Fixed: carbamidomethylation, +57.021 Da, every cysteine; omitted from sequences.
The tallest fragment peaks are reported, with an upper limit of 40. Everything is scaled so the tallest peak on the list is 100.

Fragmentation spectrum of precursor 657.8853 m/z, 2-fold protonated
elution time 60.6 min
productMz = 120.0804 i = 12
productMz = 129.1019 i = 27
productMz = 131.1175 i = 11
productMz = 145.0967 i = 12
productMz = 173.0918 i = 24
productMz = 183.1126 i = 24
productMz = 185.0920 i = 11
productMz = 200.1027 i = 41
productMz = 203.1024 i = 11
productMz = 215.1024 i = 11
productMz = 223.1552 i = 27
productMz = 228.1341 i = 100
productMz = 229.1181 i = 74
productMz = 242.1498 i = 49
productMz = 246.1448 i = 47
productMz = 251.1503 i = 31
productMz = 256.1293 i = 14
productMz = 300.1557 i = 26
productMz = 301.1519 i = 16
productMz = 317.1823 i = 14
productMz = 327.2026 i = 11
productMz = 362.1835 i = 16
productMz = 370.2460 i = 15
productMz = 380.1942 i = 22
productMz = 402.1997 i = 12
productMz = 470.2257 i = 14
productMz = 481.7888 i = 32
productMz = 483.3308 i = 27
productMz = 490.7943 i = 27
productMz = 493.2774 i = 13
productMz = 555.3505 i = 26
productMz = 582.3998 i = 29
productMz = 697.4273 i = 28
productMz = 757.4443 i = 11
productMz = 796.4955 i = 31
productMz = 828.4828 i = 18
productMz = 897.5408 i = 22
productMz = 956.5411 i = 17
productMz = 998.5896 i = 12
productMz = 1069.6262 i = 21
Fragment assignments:
228.1341: y2-H2O
229.1181: y2-NH3
242.1498: b2
246.1448: y2
200.1027: AQ internal
796.4955: b7
582.3998: b5
697.4273: b6
483.3308: b4
490.7943: b9-H2O++
300.1557: y3-NH3
173.0918: TA internal
897.5408: b8
1069.6262: b10
301.1519: TAQ internal
370.2460: b3
317.1823: y3
998.5896: b9
402.1997: TTAQ internal
145.0967: TA-CO internal
203.1024: TT internal
215.1024: VD internal
185.0920: TT-H2O internal
Matches: {"IQKLVDVTTAQV": 0.99}
Formula: C58H103N15O19; Monoisotopic mass: 1313.7555 Da; Mass error: +0.4 ppm; Explained intensity: 67%; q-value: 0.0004; Organism: Homo sapiens; Observed mass: 1313.756 Da; Peptide ends: one end was not made by the enzyme; Residues the ladder does not order: I1-Q2, Q11-V12

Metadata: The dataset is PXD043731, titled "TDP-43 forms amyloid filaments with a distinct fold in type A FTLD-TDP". The sample under study is from Homo sapiens. enzyme=chymotrypsin. MS2 spectra: HCD, acquired on Orbitrap Eclipse.